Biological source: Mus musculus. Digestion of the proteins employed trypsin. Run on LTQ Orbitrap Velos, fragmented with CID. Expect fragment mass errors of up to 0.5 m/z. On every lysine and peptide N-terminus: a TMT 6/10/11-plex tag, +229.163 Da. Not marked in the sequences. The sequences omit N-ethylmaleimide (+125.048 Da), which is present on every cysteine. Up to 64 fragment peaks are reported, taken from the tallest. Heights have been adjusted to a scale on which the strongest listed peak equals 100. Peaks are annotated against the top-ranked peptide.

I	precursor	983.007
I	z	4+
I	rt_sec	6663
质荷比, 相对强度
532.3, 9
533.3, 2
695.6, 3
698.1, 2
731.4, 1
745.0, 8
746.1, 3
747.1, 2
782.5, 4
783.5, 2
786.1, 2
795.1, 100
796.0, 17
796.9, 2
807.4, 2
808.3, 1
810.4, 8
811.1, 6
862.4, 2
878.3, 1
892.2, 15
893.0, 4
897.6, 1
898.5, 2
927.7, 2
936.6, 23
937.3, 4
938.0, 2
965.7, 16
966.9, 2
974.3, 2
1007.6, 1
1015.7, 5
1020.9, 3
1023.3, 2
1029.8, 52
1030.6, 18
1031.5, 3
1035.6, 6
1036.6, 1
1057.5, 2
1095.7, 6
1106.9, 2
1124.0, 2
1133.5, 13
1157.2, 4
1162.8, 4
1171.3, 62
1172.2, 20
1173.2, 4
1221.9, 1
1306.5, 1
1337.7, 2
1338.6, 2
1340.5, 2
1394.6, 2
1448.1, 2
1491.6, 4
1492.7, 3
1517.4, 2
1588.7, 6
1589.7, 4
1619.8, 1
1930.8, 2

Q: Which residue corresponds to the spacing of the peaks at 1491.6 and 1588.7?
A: The gap equals 97.1 and corresponds to proline (P), which has a residue mass of 97.1.

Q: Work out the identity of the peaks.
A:
- y(4), 532.3
- y(6), 782.5
- y(12), 1394.6
- y(13), 1491.6
- y(14), 1588.7
- y(14)^2, 795.1
- y(17)^2, 936.6
- y(25)^2, 1448.1
- b(7), 1035.6
- b(11)^2, 745.0
- b(12), 1619.8
- b(12)^2, 810.4
- b(13)^2, 892.2
- b(15)^2, 1029.8
- b(18)^2, 1171.3
- b(28)^3, 1133.5
- b(14)^2 or y(25)^3, 965.7
- y(4) M+1, 533.3
- y(6) M+1, 783.5
- b(7) M+1, 1036.6
- y(13) M+1, 1492.7
- y(14) M+1, 1589.7

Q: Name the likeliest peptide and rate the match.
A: LNLLQSHPQEVMYFQPGEPPGPVEDDHIPFLR
Chance of being right: 0.99

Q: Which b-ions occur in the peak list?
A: b7, b11, b12, b13, b15, b18 and b28.

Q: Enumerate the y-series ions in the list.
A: y4, y6, y12, y13, y14, y17 and y25.

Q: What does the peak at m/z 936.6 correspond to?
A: At m/z 936.6 the ion is y(17)^2, which denotes the last 17 residues (PGEPPGPVEDDHIPFLR), charge 2+.